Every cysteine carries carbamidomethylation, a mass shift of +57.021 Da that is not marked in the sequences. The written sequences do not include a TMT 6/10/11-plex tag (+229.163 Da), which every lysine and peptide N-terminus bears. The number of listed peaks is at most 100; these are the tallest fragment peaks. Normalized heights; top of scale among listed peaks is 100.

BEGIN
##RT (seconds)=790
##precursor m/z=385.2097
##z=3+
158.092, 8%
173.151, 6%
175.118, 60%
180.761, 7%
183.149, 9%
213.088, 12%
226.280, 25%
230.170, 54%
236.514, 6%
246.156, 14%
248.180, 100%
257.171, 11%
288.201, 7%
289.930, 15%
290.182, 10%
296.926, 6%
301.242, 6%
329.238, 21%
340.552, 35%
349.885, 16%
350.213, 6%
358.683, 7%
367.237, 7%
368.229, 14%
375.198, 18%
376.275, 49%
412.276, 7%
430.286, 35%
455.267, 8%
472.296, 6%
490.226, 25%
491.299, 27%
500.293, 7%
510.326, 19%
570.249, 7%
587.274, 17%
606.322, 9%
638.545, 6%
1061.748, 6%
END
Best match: VTHPDEAR
Confidence: 99%
Mods: only the fixed ones | Chemical formula: C46[13C]4H81N14[15N]O16 | Backbone bonds with an ion: 7 of 7 | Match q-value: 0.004 | From protein: Polyphosphoinositide phosphatase (FIG4, Q92562) | Observed mass: 1152.607 Da | Stretches of unproven order: none
Fragment ions:
158.092 → y1-NH3
175.118 → y1
230.170 → intact tag
246.156 → y2
301.242 → a1
329.238 → b1
375.198 → y3
412.276 → b2-H2O
430.286 → b2
490.226 → y4
570.249 → y5-NH3
587.274 → y5

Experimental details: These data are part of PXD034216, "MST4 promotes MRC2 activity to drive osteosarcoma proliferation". The analysed material came from Homo sapiens. Sample details: strain: SaOS-2; material: osteosarcoma cells; tmt mix: MST4 overexpression and empty vector control, three replicates each. The proteins underwent trypsin digestion. The instrument in this experiment was Orbitrap Fusion; ions were fragmented by HCD.